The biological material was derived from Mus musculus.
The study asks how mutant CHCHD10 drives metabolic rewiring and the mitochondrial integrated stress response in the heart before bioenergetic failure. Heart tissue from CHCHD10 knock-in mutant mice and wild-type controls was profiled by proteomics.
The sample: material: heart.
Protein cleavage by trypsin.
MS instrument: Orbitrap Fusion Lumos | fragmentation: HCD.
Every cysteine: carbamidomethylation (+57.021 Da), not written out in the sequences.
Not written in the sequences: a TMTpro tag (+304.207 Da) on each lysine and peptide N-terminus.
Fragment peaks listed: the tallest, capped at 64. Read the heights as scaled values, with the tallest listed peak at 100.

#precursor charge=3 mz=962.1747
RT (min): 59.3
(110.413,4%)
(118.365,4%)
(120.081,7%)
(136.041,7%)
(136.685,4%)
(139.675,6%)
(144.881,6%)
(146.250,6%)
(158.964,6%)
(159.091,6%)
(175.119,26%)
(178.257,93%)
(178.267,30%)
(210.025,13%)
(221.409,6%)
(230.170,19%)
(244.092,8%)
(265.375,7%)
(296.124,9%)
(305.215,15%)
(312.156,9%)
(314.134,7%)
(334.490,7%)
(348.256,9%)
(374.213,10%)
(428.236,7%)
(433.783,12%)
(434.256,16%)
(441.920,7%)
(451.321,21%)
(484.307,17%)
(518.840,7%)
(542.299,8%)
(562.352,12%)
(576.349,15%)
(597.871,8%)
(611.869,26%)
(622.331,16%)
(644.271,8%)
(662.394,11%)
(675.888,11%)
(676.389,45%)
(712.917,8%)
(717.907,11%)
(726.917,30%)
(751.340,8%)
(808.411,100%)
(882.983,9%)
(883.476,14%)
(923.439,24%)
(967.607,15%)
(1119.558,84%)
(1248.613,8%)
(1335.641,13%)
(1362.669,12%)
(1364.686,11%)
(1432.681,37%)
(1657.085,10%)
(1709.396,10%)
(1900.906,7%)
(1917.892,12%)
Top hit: EKTPSAETPSEPVDWTFAQR
Probability: 0.99
Modified residues: only the fixed ones
Calculated mass: 2883.4900 Da
Error: +4.3 ppm
Intensity explained: 58%
Cleavages seen: 14 of 19
From protein: Kinesin-like protein KIF1B (Kif1b, Q60575)
Protein's organism: Mus musculus
Neutral mass: 2883.502 Da
Residues the ladder does not order: P4-S5, S10-E11, P12-V13, T16-F17, A18-Q19
Ions assigned:
(110.413,4%) n/a
(118.365,4%) n/a
(120.081,7%) immonium F
(136.041,7%) n/a
(136.685,4%) n/a
(139.675,6%) n/a
(144.881,6%) n/a
(146.250,6%) n/a
(158.964,6%) n/a
(159.091,6%) immonium W
(175.119,26%) y1
(178.257,93%) n/a
(178.267,30%) n/a
(210.025,13%) n/a
(221.409,6%) n/a
(230.170,19%) n/a
(244.092,8%) n/a
(265.375,7%) n/a
(296.124,9%) internal PSE-H2O
(305.215,15%) intact tag
(312.156,9%) internal PVD
(314.134,7%) internal PSE
(334.490,7%) n/a
(348.256,9%) n/a
(374.213,10%) y3
(428.236,7%) n/a
(433.783,12%) b2++
(434.256,16%) b1
(441.920,7%) n/a
(451.321,21%) n/a
(484.307,17%) b3++
(518.840,7%) n/a
(542.299,8%) n/a
(562.352,12%) n/a
(576.349,15%) b5++
(597.871,8%) n/a
(611.869,26%) b6++
(622.331,16%) y5
(644.271,8%) n/a
(662.394,11%) n/a
(675.888,11%) n/a
(676.389,45%) b7++
(712.917,8%) n/a
(717.907,11%) b8-H2O++
(726.917,30%) b8++
(751.340,8%) n/a
(808.411,100%) y6
(882.983,9%) n/a
(883.476,14%) b11++
(923.439,24%) y7
(967.607,15%) b3
(1119.558,84%) y9
(1248.613,8%) n/a
(1335.641,13%) y11
(1362.669,12%) n/a
(1364.686,11%) n/a
(1432.681,37%) y12
(1657.085,10%) n/a
(1709.396,10%) n/a
(1900.906,7%) n/a
(1917.892,12%) y17